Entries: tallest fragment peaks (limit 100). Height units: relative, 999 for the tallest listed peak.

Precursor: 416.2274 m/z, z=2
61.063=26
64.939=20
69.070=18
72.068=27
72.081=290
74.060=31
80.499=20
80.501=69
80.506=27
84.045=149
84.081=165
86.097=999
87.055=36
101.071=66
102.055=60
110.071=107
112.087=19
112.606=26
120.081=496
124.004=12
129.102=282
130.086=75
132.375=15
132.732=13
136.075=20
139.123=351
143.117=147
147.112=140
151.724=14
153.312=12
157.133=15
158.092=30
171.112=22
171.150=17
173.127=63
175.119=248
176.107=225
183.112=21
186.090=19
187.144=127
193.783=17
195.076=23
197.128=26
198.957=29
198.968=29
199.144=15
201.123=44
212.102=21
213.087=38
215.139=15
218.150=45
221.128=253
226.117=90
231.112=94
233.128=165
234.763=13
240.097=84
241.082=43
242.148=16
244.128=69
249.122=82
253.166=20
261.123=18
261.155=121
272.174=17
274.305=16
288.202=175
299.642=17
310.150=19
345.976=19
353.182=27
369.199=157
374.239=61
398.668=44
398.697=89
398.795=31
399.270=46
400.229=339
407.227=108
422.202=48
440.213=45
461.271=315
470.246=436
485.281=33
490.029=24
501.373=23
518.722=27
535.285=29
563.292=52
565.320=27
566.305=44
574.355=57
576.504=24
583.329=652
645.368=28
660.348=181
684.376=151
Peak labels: 175.119 -> y1 +R | 369.199 -> y3 +GH | 470.246 -> y4 +T | 583.329 -> y5 +L | 684.376 -> y6 +T | 249.122 -> b2 +FT | 158.092 -> y1-NH3 | 565.320 -> y5-H2O | 566.305 -> y5-NH3 | 231.112 -> b2-H2O | 221.128 -> a2 | 187.144 -> int TL-CO | 197.128 -> int TL-H2O | 215.139 -> int TL | 74.060 -> imm. T | 86.097 -> imm. L/I | 110.071 -> imm. H | 112.087 -> imm. R-NH3 | 120.081 -> imm. F
Candidates, best first:
#1 FTLTGHR (high, 99%)
PTMs: none; Elemental formula: C37H58N12O10; Calculated mass: 830.4399 Da; Intensity explained: 43%; Bond coverage: 5 of 6; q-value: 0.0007; Neutral mass: 830.440 Da

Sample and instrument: The analysed material came from Schistosoma mansoni. Experimental condition: material: esophageal fragment of adult worm; time: adult, 45 days after mouse infection. Proteolysis: trypsin. MS instrument: Q Exactive HF.